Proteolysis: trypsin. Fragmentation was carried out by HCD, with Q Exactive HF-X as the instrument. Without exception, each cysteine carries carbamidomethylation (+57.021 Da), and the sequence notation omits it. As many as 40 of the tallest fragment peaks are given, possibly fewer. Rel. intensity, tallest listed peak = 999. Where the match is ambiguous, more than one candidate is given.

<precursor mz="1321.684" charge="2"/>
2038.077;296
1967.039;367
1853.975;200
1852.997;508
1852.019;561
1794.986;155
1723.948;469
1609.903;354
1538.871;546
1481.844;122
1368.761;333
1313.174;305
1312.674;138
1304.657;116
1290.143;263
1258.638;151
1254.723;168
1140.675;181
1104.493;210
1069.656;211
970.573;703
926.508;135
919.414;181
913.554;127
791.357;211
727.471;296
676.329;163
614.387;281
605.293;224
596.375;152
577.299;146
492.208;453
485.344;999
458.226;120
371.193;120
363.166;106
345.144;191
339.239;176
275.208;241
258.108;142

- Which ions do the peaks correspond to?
  258.108  int. QE
275.208  y2
339.239  int. PIK
363.166  b3
371.193  int. QEL
458.226  int. SQEL
485.344  y4
492.208  b4
577.299  a5
596.375  y5-H2O
605.293  b5
614.387  y5
676.329  b6
727.471  y6
791.357  b7
913.554  y7
919.414  b9
926.508  y18 2+
970.573  y8
1104.493  b11
1140.675  y10
1254.723  y11
1312.674  p-H2O 2+
1313.174  p-NH3 2+
1368.761  y12
1481.844  y13
1538.871  y14
1609.903  y15
1723.948  y16
1794.986  y17
1852.019  y18
1967.039  y19
2038.077  y20

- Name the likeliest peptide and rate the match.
  - FSQELADGANAGLNNAVGWLEPIKK (prob. 0.99)

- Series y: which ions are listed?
  y2, y4, y5, y6, y7, y8, y10, y11, y12, y13, y14, y15, y16, y17, y18, y19 and y20.

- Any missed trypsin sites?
  1, C-terminal to K24.

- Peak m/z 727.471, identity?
  At m/z 727.471 the ion is y6, which denotes the last 6 residues (LEPIKK), charge 1+.

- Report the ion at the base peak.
  The identity of the m/z 485.344 peak is y4: the last 4 residues (PIKK), charge 1+.